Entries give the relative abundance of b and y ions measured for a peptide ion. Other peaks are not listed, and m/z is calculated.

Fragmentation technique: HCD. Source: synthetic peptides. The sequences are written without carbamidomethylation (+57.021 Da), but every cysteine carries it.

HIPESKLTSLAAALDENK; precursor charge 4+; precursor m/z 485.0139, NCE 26
[147.113:158] y1
[251.150:974] b2
[261.156:184] y2
[309.658:211] y5++
[345.177:105] y6++
[380.695:79] y7++
[390.198:158] y3
[393.224:26] b11+++
[416.903:26] b12+++
[453.756:26] b8++
[477.246:26] b4
[497.272:237] b9++
[505.225:921] y4
[553.814:368] b10++
[564.278:53] b5
[589.332:500] b11++
[618.309:1000] y5
[624.851:368] b12++
[660.370:158] b13++
[689.346:658] y6
[692.373:26] b6
[760.384:342] y7
[831.421:79] y8

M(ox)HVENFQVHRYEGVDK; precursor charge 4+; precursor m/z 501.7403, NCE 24
[147.113:182] y1
[285.102:182] b2
[387.666:182] b6++
[433.722:91] y7++
[459.902:182] y11+++
[501.229:364] b8++
[513.213:91] b4
[540.930:91] y13+++
[551.786:1000] y9++
[573.953:364] y14+++
[615.815:545] y10++
[619.639:182] y15+++
[619.949:636] b15+++
[627.255:455] b5
[689.349:91] y11++
[746.371:91] y12++
[774.324:182] b6

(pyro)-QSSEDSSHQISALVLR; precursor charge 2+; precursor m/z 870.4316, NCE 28
[175.119:360] y1
[199.071:40] b2
[286.103:30] b3
[288.203:270] y2
[387.271:280] y3
[415.146:80] b4
[500.355:190] y4
[518.817:530] y9++
[530.173:170] b5
[541.723:10] b10++
[562.333:210] y10++
[571.393:200] y5
[605.849:570] y11++
[617.205:90] b6
[658.425:1000] y6
[663.362:340] y12++
[677.299:20] b13++
[727.884:60] y13++
[771.509:700] y7
[814.916:10] y15++
[841.296:310] b8
[899.567:810] y8
[969.354:440] b9
[1036.626:260] y9
[1082.438:300] b10
[1123.658:150] y10
[1169.471:60] b11
[1210.690:80] y11
[1240.508:70] b12
[1325.717:50] y12
[1353.592:110] b13
[1452.660:80] b14
[1565.744:60] b15

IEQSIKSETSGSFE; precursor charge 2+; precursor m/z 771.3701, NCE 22
[148.060:149] y1
[243.134:319] b2
[295.129:1000] y2
[371.193:255] b3
[382.161:128] y3
[439.182:149] y4
[458.225:128] b4
[526.214:192] y5
[571.309:255] b5
[580.793:43] b11++
[624.309:255] b12++
[627.262:149] y6
[650.307:362] y12++
[697.844:192] b13++
[699.404:43] b6
[714.828:85] y13++
[786.436:43] b7
[843.337:106] y8
[915.478:128] b8
[971.432:362] y9
[1016.526:170] b9
[1084.516:85] y10
[1103.558:128] b10
[1160.579:106] b11
[1171.548:170] y11
[1247.611:404] b12
[1299.606:128] y12
[1394.680:43] b13

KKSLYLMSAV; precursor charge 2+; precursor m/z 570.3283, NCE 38
[118.086:1000] y1
[189.123:890] y2
[257.197:330] b2
[276.155:150] y3
[310.692:20] b5++
[344.229:160] b3
[367.234:40] b6++
[407.196:40] y4
[432.754:20] b7++
[457.313:170] b4
[476.270:40] b8++
[520.280:60] y5
[620.377:410] b5
[733.461:560] b6
[864.501:230] b7
[951.533:140] b8
[1022.570:90] b9

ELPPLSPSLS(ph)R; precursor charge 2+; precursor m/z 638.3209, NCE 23
[243.134:30] b2
[517.258:1000] y9++
[639.286:40] y5
[726.318:30] y6
[936.455:50] y8
[1033.508:50] y9

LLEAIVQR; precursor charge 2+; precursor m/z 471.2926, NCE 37
[175.119:230] y1
[227.175:230] b2
[303.178:110] y2
[356.218:40] b3
[402.246:230] y3
[427.255:20] b4
[515.330:190] y4
[586.367:530] y5
[715.410:1000] y6
[828.494:190] y7

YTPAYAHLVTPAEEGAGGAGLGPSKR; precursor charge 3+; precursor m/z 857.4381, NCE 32
[175.119:230] y1
[265.118:360] b2
[272.664:40] y5++
[303.214:40] y2
[329.206:40] y6++
[357.716:120] y7++
[362.171:20] b3
[390.246:20] y3
[393.235:70] y8++
[421.746:150] y9++
[433.208:50] b4
[450.257:270] y10++
[459.229:20] b8++
[485.775:150] y11++
[487.299:220] y4
[514.286:280] y12++
[544.320:640] y5
[578.807:150] y13++
[596.271:30] b5
[643.328:110] y14++
[657.404:150] y6
[678.847:20] y15++
[707.854:30] b13++
[714.426:560] y7
[727.373:520] y16++
[772.375:30] b14++
[777.897:270] y17++
[785.463:200] y8
[800.886:30] b15++
[804.367:100] b7
[827.431:190] y18++
[842.484:350] y9
[883.973:150] y19++
[899.506:1000] y10
[917.452:110] b8
[952.503:300] y20++
[970.543:230] y11
[988.021:140] y21++
[1016.520:160] b9
[1027.564:560] y12
[1069.553:80] y22++
[1105.072:60] y23++
[1117.568:210] b10
[1153.598:370] y24++
[1156.607:270] y13
[1285.650:150] y14
[1356.687:60] y15
[1414.700:60] b13
[1453.739:270] y16
[1543.743:30] b14
[1554.787:130] y17
[1600.764:20] b15
[1653.855:90] y18
[1671.801:20] b16
[1766.940:30] y19

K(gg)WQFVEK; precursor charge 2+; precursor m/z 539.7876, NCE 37
[147.113:1000] y1
[276.155:680] y2
[375.224:550] y3
[429.224:220] b2
[522.292:790] y4
[557.283:260] b3
[650.351:660] y5
[704.351:220] b4
[803.420:80] b5
[836.430:810] y6
[932.462:20] b6

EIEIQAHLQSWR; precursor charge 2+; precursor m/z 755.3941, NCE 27
[175.119:167] y1
[243.134:333] b2
[372.177:667] b3
[448.230:333] y3
[485.261:83] b4
[513.267:167] y8++
[569.809:500] y9++
[576.289:417] y4
[634.331:750] y10++
[684.356:83] b6
[689.373:417] y5
[690.873:167] y11++
[821.415:167] b7
[826.432:917] y6
[897.469:1000] y7
[934.499:167] b8
[1025.528:1000] y8
[1062.558:167] b9
[1138.612:250] y9
[1267.654:250] y10

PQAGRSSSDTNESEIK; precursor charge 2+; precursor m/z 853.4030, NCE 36
[147.113:730] y1
[226.119:540] b2
[260.197:810] y2
[297.156:110] b3
[389.239:60] y3
[443.704:90] b9++
[476.271:290] y4
[494.228:70] b10++
[510.278:80] b5
[551.250:400] b11++
[605.314:70] y5
[615.771:740] b12++
[659.287:360] b13++
[723.808:260] b14++
[771.374:70] b8
[780.350:60] b15++
[820.405:200] y7
[886.401:1000] b9
[987.449:260] b10
[1101.492:330] b11
[1230.535:280] b12
[1317.567:70] b13
[1446.609:600] b14

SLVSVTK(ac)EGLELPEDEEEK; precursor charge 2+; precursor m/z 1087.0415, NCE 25
[147.113:20] y1
[201.123:80] b2
[276.155:30] y2
[300.192:50] b3
[387.224:50] b4
[405.198:40] y3
[486.292:30] b5
[534.241:50] y4
[587.340:50] b6
[649.268:50] y5
[757.445:50] b7
[778.310:10] y6
[793.875:20] y13++
[844.399:50] y14++
[875.363:1000] y7
[886.488:100] b8
[893.933:20] y15++
[937.449:60] y16++
[943.509:70] b9
[986.984:30] y17++
[988.447:380] y8
[1056.594:80] b10
[1117.490:280] y9
[1185.636:150] b11
[1230.574:80] y10
[1287.595:410] y11
[1298.720:130] b12
[1416.638:260] y12
[1586.743:100] y13
[1687.791:190] y14
[1786.859:20] y15
[1873.891:30] y16